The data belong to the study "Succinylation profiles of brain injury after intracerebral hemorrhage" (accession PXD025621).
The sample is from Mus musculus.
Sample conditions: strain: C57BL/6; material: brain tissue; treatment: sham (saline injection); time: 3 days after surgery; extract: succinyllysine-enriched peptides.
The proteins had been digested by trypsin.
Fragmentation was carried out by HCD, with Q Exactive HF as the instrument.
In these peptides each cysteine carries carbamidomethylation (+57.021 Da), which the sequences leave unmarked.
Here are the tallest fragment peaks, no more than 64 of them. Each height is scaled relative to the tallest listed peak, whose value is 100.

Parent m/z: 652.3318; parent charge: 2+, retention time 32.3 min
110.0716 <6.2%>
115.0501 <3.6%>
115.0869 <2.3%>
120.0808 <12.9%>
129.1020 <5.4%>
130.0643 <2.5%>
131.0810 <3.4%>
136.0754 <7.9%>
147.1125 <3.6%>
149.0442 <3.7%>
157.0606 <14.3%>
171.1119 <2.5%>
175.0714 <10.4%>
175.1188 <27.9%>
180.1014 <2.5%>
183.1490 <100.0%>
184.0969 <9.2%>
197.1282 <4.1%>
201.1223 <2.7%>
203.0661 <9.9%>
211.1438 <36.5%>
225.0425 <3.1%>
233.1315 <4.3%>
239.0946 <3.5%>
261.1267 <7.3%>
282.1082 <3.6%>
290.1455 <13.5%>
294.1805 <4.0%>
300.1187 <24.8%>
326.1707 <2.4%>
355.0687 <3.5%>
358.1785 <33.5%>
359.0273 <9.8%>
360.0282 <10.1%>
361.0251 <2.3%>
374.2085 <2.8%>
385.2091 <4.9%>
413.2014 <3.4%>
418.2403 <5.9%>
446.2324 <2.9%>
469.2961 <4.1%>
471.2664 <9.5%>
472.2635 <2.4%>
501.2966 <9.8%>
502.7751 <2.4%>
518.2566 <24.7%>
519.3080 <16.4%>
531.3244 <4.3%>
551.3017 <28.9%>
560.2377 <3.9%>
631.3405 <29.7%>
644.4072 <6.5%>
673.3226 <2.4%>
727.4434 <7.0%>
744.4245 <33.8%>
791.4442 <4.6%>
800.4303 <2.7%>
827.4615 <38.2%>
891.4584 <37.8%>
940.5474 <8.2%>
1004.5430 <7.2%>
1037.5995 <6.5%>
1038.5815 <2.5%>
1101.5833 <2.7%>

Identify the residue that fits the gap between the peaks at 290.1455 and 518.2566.
Observed 228.1111, residue mass 228.1110, matched to lysine (K) with succinylation.

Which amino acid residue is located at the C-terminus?
Arginine, R.

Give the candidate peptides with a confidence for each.
SDPIM(+15.99)LLK(+100.02)DR
Estimated confidence: firm, 99%

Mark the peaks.
mz,ion
175.1188,y1
290.1455,y2
518.2566,y3
631.3405,y4
744.4245,y5
891.4584,y6
446.2324,y6 2+
1004.5430,y7
502.7751,y7 2+
551.3017,y8 2+
203.0661,b2
300.1187,b3
413.2014,b4
560.2377,b5
673.3226,b6
827.4615,y6-CH4SO
940.5474,y7-CH4SO
1037.5995,y8-CH4SO
282.1082,b3-H2O
175.0714,a2
385.2091,a4
326.1707,internal DPI
358.1785,internal PIM(+15.99)
374.2085,internal IM(+15.99)L
471.2664,internal PIM(+15.99)L

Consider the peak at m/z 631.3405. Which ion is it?
The signal at m/z 631.3405 is annotated y4: the last 4 residues (LKDR), charge 1+.

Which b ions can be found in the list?
b2, b3, b4, b5 and b6.

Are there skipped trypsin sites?
Count: 0.

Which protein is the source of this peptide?
Pyruvate dehydrogenase E1 component subunit alpha, somatic form, mitochondrial (Pdha1, P35486), residues 314 to 323.